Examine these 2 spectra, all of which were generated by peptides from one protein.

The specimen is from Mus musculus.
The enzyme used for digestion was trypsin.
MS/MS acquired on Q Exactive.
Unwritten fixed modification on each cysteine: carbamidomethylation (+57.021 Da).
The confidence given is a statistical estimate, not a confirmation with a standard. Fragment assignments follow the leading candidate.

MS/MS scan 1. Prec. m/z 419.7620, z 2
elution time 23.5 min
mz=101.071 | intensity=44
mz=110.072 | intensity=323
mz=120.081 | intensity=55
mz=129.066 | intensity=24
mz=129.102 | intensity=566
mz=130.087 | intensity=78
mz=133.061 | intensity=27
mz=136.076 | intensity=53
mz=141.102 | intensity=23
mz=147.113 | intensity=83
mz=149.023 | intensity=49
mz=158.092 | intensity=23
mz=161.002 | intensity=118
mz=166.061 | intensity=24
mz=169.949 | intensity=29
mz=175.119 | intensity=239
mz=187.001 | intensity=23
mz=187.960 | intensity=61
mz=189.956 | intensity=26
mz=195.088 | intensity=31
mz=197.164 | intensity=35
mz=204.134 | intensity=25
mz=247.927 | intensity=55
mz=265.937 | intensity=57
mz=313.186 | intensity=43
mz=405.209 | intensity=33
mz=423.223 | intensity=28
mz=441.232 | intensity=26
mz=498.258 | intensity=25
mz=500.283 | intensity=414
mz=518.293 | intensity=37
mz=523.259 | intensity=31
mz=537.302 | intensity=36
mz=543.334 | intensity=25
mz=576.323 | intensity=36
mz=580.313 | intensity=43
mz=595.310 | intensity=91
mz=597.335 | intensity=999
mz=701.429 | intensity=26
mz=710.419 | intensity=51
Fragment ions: y1 +R = 175.119, y4 +PVE = 500.283, y5 +P = 597.335, y6 +L = 710.419, y1-NH3 = 158.092, y5-NH3 = 580.313, int(PPVE) = 423.223
Top candidate: KLPPVER (confidence 99%)

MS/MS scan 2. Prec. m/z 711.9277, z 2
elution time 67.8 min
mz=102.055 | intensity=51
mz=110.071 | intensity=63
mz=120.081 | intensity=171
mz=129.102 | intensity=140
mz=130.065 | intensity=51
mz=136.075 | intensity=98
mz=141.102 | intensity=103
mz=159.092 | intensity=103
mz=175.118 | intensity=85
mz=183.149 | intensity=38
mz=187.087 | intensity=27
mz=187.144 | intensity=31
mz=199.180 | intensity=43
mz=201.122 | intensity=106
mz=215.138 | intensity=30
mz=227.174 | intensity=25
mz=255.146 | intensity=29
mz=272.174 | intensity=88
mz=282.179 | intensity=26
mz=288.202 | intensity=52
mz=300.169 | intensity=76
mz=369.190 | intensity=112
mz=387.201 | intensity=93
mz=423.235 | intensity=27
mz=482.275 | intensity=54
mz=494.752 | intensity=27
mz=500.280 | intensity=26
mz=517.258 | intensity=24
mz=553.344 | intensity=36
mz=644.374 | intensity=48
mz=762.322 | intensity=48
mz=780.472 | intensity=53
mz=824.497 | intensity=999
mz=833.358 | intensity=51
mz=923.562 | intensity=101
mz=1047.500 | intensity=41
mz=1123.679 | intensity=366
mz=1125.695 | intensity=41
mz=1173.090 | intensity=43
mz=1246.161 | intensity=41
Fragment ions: y1 +R = 175.118, y2 +P = 272.174, y8 = 824.497, y9 +V = 923.562, y11 +SL = 1123.679, b2 +LW = 300.169, b3 +S = 387.201, b4 +L = 500.280, y2-NH3 = 255.146, y11-H2O²⁺ = 553.344, b3-H2O = 369.190, b4-H2O = 482.275, int(LL-CO) = 199.180, int(SL) = 201.122, int(LL) = 227.174, int(PAL) = 282.179, imm W = 159.092
Top candidate: LWSLVPALLGTPR (confidence 99%)

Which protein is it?
Transmembrane protein 143 (Tmem143, Q8VD26).

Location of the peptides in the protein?
LWSLVPALLGTPR (27-39), KLPPVER (223-229).

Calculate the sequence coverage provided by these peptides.
20/458 residues (4%).